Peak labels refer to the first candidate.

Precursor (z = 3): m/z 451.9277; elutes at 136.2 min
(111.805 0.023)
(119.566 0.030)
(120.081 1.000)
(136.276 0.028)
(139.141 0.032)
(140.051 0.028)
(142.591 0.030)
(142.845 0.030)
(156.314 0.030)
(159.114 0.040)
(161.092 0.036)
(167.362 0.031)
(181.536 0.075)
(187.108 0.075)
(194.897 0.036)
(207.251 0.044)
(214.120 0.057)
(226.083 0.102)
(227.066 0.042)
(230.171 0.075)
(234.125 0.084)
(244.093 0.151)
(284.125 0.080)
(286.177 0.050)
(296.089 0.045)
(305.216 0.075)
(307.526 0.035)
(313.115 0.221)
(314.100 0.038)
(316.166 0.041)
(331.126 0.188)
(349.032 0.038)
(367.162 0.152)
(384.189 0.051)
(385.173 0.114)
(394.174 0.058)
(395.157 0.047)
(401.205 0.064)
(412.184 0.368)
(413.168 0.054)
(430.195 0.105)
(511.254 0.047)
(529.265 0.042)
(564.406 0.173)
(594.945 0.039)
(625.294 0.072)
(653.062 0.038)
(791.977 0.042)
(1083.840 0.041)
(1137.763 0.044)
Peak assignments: 564.406 is y(2) +LK[+304.2071] | 244.093 is b(2) +QD | 331.126 is b(3) +S | 430.195 is b(4) +V | 529.265 is b(5) +V | 226.083 is b(2)-18 | 227.066 is b(2)-17 | 313.115 is b(3)-18 | 314.100 is b(3)-17 | 412.184 is b(4)-18 | 413.168 is b(4)-17 | 511.254 is b(5)-18 | 625.294 is b(6)-18 | 159.114 is SV-28 internal | 187.108 is SV internal | 214.120 is VN internal | 286.177 is SVV internal | 401.205 is DSVV internal | 120.081 is imm(F) | 305.216 is tag ion
Possible peptides:
1. QDSVVNFLK[+304.2071] - 0.99
Modified residues: a TMTpro tag on K9
Molecular formula: C55[13C]7H101N13[15N]2O18
Monoisotopic mass: 1352.7625 Da
Precursor error: -0.9 ppm
Cleavages seen: 5 of 8
Source protein: Carnitine O-acetyltransferase (Crat, P47934)
Protein's organism: Mus musculus
Precursor neutral mass: 1352.761 Da

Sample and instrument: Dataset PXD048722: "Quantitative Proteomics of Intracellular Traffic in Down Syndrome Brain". organism=Mus musculus. The study asks whether chronic fluoxetine treatment in young adulthood changes the synaptic proteome of the cerebral cortex in the Ts65Dn Down syndrome mouse model compared with euploid littermates. Male trisomic and euploid mice received fluoxetine or water from 28 to 88 days of age (4 per group), and synaptic fractions were compared by multiplexed quantitative proteomics. Recorded for this sample: strain: Ts65Dn x B6C3F1 offspring; material: cerebral cortex synaptic fraction; extract: Triton-insoluble synaptic fraction. Digest: trypsin. MS used: Orbitrap Fusion.